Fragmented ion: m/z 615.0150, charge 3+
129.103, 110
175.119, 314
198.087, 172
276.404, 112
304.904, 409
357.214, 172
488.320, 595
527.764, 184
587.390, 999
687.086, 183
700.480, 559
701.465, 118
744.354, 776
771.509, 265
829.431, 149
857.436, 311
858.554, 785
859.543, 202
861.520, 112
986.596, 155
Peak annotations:
175.12  y1
488.32  y4
587.39  y5
700.48  y6
771.51  y7
986.60  y9
357.21  b3
744.35  b7
857.44  b8
527.76  b10-H2O++
Proposed sequence: KEVSNADIQSAIVSLIR (confidence 0.99)
PTMs: none | Chemical formula: C79H139N23O27 | Monoisotopic mass: 1842.0211 Da | Mass error: +1.1 ppm | Intensity explained: 65% | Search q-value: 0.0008 | Protein: Uncharacterized protein (HERILL_LOCUS2409, A0A7R8UEH2) | Residues: 57-73 | Taxon: Hermetia illucens | Order taken from the database: K1-V3, S4-D7, Q9-S10, S14-I16

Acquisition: The sample analysed here came from Hermetia illucens. Sample details: material: whole larvae; time: fifth-instar larvae, 24 h after challenge; treatment: untreated control; extract: 8 M urea lysate, ultrafiltration filtrate (peptides). Digestion protocol: none (no protease). Peptides were fragmented with HCD and the spectra were recorded on Q Exactive HF-X.